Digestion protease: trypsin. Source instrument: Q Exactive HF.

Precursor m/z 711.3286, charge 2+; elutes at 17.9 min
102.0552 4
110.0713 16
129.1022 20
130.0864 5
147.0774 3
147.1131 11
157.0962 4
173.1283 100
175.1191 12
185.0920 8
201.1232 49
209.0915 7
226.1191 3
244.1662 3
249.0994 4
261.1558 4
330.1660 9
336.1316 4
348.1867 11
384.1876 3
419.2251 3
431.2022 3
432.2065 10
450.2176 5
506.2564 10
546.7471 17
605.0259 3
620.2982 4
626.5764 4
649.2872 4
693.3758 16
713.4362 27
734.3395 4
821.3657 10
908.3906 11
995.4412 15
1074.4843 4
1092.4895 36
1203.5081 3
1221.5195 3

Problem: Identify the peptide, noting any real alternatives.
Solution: TVEPSSSNNSASNK (very high, 99%)

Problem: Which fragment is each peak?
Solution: 147.1131 y1, 261.1558 y2, 348.1867 y3, 419.2251 y4, 506.2564 y5, 620.2982 y6, 734.3395 y7, 821.3657 y8, 995.4412 y10, 1092.4895 y11, 546.7471 y11++, 1221.5195 y12, 201.1232 b2, 330.1660 b3, 1074.4843 b11, 129.1022 y1-H2O, 130.0864 y1-NH3, 1203.5081 y12-H2O, 173.1283 a2, 157.0962 int(PS-CO), 185.0920 int(PS), 102.0552 immonium E

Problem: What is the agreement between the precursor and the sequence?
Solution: The computed m/z is 711.3288; the error is therefore -0.3 ppm.

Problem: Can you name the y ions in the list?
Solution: y1, y2, y3, y4, y5, y6, y7, y8, y10, y11 and y12.

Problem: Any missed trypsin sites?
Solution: Count: 0.